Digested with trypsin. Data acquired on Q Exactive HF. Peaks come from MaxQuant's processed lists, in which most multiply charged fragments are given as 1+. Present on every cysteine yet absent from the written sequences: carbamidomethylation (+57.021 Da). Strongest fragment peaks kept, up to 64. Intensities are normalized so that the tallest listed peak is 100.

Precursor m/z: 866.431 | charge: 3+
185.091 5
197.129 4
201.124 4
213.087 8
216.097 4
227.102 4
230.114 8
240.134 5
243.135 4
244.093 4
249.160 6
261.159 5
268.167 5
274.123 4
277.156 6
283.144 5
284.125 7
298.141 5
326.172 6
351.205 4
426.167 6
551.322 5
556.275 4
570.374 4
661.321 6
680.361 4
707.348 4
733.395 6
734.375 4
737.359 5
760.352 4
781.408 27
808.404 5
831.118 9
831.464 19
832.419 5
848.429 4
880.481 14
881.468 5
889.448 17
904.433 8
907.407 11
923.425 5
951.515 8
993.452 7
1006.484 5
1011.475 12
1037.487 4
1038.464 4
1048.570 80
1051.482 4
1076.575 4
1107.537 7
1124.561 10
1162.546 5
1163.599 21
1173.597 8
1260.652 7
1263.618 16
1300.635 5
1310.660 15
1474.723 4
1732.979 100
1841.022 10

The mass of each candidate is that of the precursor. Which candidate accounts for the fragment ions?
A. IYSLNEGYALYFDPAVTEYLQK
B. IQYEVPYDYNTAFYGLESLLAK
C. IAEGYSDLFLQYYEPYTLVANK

A.

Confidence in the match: 0.99
Fragment annotation: a2 at 249.160, int(PAV) at 268.167, b2 at 277.156, int(DPA) at 284.125, int(YFD) at 426.167, y4 at 551.322, int(PAVTEY) at 661.321, y5 at 680.361, y12^2 at 737.359, b7-NH3 at 760.352, y6 at 781.408, y7 at 880.481, b8-NH3 at 923.425, y8 at 951.515, b9-H2O at 993.452, b9 at 1011.475, y9 at 1048.570, b10-NH3 at 1107.537, b10 at 1124.561, y10 at 1163.599, y11 at 1310.660